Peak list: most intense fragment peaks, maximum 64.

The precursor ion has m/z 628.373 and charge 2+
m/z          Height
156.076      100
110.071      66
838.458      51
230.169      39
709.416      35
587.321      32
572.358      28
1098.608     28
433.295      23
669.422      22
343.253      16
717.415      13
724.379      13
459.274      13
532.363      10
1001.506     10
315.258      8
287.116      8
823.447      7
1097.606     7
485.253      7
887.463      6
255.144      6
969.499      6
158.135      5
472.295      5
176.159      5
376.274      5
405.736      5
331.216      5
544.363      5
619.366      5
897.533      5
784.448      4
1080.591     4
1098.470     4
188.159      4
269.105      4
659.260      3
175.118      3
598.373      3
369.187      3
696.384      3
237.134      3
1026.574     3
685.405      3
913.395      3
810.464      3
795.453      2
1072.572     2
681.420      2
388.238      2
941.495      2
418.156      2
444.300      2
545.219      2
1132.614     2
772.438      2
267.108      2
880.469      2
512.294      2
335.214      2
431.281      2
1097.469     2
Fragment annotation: y1 +K[TMT6plex] = 376.274, y2 +G = 433.295, y3 +V = 532.363, y4 +H = 669.422, y4^2+ = 335.214, y5 +D = 784.448, y6 +L = 897.533, b2 +[TMT6plex]-EL = 472.295, b3 +D = 587.321, b4 +H = 724.379, b5 +V = 823.447, b6 +G = 880.469, a1 = 331.216, a2 = 444.300, a4 = 696.384, a5 = 795.453, prec-H2O^2+ = 619.366, immonium H = 110.071, intact tag = 230.169
Sequence: [TMT6plex]-ELDHVGK[TMT6plex]
Chance of being right: 99%
Formula: C50[13C]8H96N12[15N]2O16 | Calculated monoisotopic mass: 1254.7338 Da | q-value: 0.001 | Protein's organism: Nematostella vectensis | Order not fixed by the main ion series: none

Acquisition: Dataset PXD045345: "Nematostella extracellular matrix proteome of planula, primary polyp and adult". Sample organism: Nematostella vectensis. The sample: material: decellularized mesoglea (extracellular matrix). Digestion protease: trypsin. The mass spectrometer used for acquisition was Q Exactive.